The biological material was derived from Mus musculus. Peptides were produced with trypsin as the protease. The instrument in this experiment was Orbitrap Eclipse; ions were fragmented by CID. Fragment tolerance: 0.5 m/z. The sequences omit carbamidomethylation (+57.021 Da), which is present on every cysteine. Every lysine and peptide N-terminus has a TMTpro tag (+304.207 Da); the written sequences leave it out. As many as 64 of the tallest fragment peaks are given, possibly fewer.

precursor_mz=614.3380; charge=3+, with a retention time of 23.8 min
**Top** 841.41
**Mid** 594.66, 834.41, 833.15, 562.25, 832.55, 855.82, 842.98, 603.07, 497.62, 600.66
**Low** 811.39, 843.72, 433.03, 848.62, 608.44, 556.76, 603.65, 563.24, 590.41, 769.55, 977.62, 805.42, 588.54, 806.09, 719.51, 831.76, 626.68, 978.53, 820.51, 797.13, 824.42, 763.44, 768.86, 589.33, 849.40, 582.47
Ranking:
1) EREEEEQKR: probable, 95%
Modifications: only the fixed ones
Precursor error: -0.8 ppm
Explained intensity: 19%
Bonds covered: 5 of 8
From protein: U2 small nuclear ribonucleoprotein auxiliary factor 35 kDa subunit-related protein 2 (Zrsr2, Q62377)
Residues: 122-130
Marked peaks: y4++ = 433.03 | y5++ = 497.62 | y6++ = 562.25 | b2 = 590.41 | b4 = 848.62 | b5 = 977.62 | b8++ = 834.41 | b5 M+1 = 978.53